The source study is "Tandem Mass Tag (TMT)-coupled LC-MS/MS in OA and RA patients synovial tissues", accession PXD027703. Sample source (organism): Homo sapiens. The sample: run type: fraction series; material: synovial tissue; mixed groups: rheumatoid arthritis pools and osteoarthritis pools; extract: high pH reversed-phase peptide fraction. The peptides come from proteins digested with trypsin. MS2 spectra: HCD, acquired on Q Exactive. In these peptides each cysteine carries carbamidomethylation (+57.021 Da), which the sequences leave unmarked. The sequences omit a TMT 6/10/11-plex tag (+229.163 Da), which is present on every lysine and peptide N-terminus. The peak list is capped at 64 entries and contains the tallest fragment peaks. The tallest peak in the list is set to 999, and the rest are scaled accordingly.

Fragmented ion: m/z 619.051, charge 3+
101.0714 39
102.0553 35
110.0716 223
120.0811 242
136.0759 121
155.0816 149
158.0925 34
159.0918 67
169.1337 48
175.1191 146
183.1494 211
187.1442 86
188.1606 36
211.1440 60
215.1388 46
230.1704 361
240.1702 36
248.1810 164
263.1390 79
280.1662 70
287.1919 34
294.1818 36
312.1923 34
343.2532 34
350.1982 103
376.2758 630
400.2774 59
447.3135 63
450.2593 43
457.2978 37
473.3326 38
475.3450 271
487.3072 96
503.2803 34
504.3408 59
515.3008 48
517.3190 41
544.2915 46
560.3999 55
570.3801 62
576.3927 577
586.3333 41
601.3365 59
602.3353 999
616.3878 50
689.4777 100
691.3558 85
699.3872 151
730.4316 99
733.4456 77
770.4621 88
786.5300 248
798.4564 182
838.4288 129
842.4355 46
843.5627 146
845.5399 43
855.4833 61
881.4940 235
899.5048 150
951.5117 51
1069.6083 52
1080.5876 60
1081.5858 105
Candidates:
* GLSDPVTIGPITVK: 0.99
Calculated mass: 1854.1232 Da; Share of listed intensity explained: 61%; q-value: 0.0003; Source protein: Titin (TTN, Q8WZ42); Protein positions: 28469-28482; Measured neutral mass: 1854.131 Da; Residues the ladder does not order: I8-G9
Fragment ions:
int GP	155.0816
int PI-CO	183.1494
int TI-CO	187.1442
int PI	211.1440
int TI	215.1388
tag ion	230.1704
b1	287.1919
int PIT-H2O	294.1818
int PIT	312.1923
y1	376.2758
b2	400.2774
y2	475.3450
b3	487.3072
y3	576.3927
b4	602.3353
y4	689.4777
b5	699.3872
a6	770.4621
y5	786.5300
b6	798.4564
b7-H2O	881.4940
b7	899.5048
b9	1069.6083